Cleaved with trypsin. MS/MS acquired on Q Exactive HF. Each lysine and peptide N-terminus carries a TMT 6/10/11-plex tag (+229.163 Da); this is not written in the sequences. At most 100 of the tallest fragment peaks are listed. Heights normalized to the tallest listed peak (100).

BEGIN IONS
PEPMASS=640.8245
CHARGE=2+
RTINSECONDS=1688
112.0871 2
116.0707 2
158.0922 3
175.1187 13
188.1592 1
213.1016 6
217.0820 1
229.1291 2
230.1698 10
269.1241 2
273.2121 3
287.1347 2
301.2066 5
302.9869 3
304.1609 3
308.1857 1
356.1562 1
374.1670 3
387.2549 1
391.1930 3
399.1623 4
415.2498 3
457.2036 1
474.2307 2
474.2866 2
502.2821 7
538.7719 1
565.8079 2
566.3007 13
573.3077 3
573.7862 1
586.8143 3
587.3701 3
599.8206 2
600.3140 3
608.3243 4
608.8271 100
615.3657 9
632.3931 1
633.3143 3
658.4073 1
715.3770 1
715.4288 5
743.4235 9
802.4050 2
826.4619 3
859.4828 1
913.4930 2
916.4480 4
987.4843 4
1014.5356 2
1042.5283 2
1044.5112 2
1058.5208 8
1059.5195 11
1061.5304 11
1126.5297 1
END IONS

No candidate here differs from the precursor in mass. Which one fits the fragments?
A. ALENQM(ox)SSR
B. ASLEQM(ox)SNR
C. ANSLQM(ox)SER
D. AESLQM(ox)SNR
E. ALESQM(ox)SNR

Pick C, ANSLQM(ox)SER. Tally of matched b and y ions: 2 for A, 2 for B, 8 for C, 2 for D and 2 for E.

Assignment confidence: 99%
Identified fragments: imm. R-NH3 = 112.0871, y1-NH3 = 158.0922, y1 = 175.1187, cleaved tag = 230.1698, a1 = 273.2121, y2-NH3 = 287.1347, b1 = 301.2066, y2 = 304.1609, y3-NH3 = 374.1670, a2 = 387.2549, y3 = 391.1930, b2 = 415.2498, y4-CH4SO = 474.2307, a3 = 474.2866, b3 = 502.2821, a4 = 587.3701, parent-CH4SO²⁺ = 608.8271, b4 = 615.3657, y6-CH4SO = 715.3770, a5 = 715.4288, b5 = 743.4235, y7-CH4SO = 802.4050, b6-CH4SO = 826.4619, b7-CH4SO = 913.4930, y8-CH4SO = 916.4480, b8-CH4SO = 1042.5283